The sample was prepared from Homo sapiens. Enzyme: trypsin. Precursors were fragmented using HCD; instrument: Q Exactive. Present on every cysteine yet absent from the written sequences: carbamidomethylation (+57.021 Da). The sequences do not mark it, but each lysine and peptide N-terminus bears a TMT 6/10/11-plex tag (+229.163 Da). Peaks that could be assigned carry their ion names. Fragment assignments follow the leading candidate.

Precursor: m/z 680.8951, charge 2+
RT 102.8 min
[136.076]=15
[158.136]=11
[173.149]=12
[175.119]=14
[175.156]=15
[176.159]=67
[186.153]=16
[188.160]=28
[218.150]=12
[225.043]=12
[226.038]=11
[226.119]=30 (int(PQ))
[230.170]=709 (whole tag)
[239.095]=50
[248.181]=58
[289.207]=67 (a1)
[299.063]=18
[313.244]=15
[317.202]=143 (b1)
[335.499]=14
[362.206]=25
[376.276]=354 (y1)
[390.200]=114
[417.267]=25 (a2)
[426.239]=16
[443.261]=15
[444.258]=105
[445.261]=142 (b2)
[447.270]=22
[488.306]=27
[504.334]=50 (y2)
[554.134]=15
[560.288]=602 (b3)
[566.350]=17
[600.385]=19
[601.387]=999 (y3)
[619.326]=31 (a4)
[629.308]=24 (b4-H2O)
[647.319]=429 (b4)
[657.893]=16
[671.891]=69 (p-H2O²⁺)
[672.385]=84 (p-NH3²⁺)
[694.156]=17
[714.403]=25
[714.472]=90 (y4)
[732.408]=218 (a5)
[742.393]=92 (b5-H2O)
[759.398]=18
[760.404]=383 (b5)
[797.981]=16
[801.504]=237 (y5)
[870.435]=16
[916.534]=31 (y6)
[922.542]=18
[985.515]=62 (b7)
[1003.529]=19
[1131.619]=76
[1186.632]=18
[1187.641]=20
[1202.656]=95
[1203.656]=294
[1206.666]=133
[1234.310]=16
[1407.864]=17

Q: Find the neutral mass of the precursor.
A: In daltons, 1359.776, from (m/z − 1.00728) × 2.

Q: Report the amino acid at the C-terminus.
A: K, lysine.

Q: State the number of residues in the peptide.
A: The peptide has 8 residues.

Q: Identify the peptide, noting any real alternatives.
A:
1. SQDSLPQK | 99%

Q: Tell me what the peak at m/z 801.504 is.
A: m/z 801.504 is labelled y5, which refers to the last 5 residues (SLPQK), charge 1+.

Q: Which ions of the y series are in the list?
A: y1, y2, y3, y4, y5 and y6.